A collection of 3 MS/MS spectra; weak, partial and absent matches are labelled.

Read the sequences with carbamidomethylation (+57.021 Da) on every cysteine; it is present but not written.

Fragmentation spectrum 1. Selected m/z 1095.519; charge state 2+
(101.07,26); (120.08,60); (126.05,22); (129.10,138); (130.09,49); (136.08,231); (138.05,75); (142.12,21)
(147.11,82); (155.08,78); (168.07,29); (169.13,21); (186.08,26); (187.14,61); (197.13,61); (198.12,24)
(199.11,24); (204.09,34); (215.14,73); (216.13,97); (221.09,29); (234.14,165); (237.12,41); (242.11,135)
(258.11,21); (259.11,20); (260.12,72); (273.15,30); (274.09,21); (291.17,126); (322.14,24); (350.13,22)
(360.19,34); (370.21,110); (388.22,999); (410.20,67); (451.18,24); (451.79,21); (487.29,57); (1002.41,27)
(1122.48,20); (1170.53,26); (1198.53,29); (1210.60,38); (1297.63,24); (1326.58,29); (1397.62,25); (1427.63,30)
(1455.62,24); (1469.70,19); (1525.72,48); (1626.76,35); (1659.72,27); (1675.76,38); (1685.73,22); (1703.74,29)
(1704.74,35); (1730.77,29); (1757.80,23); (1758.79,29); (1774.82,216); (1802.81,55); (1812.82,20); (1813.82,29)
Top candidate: unassigned

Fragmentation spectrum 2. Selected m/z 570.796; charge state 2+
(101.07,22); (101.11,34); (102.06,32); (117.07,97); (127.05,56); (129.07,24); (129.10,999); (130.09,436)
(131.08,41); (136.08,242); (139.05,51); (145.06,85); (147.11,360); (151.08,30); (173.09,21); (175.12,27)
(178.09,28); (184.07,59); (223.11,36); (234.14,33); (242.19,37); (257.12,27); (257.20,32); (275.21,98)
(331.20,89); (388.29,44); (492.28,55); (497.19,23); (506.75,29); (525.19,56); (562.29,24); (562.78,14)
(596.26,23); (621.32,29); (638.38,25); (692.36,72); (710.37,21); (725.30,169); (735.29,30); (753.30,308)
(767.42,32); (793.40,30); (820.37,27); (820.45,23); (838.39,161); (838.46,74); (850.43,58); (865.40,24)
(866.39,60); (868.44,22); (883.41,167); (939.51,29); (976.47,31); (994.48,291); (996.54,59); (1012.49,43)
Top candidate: GSGTAEVELKK plus a sodium ion in place of a proton (+21.982 Da), site not determined
How sure: strong
Lower-ranked matches: n/a
What each peak is: 101.11 -> Imm-K | 102.06 -> Imm-E | 117.07 -> a2 | 127.05 -> b2-H2O | 129.10 -> y1-H2O | 130.09 -> y1-NH3 | 145.06 -> b2 | 147.11 -> y1 | 173.09 -> int TA | 184.07 -> b3-H2O | 242.19 -> int LK | 257.20 -> y2-H2O | 275.21 -> y2 | 388.29 -> y3 | 492.28 -> int VE(+21.98)LK | 638.38 -> y5 | 725.30 -> a8 | 735.29 -> b8-H2O | 753.30 -> b8 | 767.42 -> y6 | 820.45 -> y7-H2O | 838.39 -> a9 | 838.46 -> y7 | 866.39 -> b9 | 939.51 -> y8 | 976.47 -> b10-H2O | 994.48 -> b10 | 996.54 -> y9

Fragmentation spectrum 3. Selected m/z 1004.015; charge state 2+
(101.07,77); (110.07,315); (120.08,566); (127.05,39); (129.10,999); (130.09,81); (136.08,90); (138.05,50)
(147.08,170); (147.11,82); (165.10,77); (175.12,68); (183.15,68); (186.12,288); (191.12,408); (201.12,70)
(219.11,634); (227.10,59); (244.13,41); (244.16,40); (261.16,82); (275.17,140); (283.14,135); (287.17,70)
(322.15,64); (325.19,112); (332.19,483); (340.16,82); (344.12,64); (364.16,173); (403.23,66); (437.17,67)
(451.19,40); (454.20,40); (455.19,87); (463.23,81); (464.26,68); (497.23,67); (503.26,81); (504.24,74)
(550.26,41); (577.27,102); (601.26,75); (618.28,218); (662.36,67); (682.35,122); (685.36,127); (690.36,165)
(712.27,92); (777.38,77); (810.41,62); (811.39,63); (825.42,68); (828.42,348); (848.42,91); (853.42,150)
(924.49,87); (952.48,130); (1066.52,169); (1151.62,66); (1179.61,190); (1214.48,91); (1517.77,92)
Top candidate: AFLASPEHVNLPINGN(+0.98)GKQ
How sure: strong
Lower-ranked matches: AFLASPEHVNLPIN(+0.98)GNGKQ - very weak
The doubt is over which residue is modified.
What each peak is (first sequence): 101.07 -> Imm-Q | 110.07 -> Imm-H | 120.08 -> Imm-F | 147.08 -> y1 | 186.12 -> int GK | 191.12 -> a2 | 219.11 -> b2 | 227.10 -> int PE | 261.16 -> int FL | 275.17 -> y2 | 325.19 -> int NLP | 332.19 -> b3 | 344.12 -> int NGN(+0.98)G | 364.16 -> int PEH | 403.23 -> b4 | 451.19 -> int SPEH | 463.23 -> int PEHV | 464.26 -> int HVNL | 497.23 -> int PINGN(+0.98) | 504.24 -> y5 | 577.27 -> int PEHVN | 601.26 -> y6-NH3 | 618.28 -> y6 | 690.36 -> int PEHVNL | 811.39 -> y8-NH3 | 825.42 -> a8 | 828.42 -> y8 | 853.42 -> b8 | 924.49 -> a9 | 952.48 -> b9 | 1066.52 -> b10 | 1151.62 -> a11 | 1179.61 -> b11 | 1517.77 -> y14

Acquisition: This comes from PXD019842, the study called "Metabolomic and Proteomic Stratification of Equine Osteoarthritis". Sample from Equus caballus. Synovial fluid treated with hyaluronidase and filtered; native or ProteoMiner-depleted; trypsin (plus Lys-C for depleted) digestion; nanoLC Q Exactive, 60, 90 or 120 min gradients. The proteins were cleaved with trypsin. MS used: Q Exactive.